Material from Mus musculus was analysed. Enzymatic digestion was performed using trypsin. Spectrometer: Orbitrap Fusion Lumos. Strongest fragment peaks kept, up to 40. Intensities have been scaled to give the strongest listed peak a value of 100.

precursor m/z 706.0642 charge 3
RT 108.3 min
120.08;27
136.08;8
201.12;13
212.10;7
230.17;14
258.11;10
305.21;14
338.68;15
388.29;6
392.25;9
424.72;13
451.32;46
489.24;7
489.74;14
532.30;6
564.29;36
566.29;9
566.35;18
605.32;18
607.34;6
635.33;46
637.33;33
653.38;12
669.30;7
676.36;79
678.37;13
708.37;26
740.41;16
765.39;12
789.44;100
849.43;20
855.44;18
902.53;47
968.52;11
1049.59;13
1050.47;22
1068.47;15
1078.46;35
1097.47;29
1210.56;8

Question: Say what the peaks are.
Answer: y1 = 451.32 | y2 = 566.35 | y3 = 653.38 | y4 = 740.41 | y5 = 855.44 | y6 = 968.52 | b3 = 605.32 | b4 = 676.36 | b5 = 789.44 | b6 = 902.53 | b7 = 1049.59 | a1 = 392.25 | imm(F) = 120.08 | whole tag = 305.21

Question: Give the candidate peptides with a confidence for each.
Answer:
1) (tmtpro)-DGQAIIFVIDSSDK(tmtpro), 0.99

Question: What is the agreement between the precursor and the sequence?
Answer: Theoretical m/z 706.0642; mass error -0.1 ppm.

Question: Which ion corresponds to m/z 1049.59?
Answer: Assignment for m/z 1049.59: b7, i.e. the first 7 residues (DGQAIIF), charge 1+.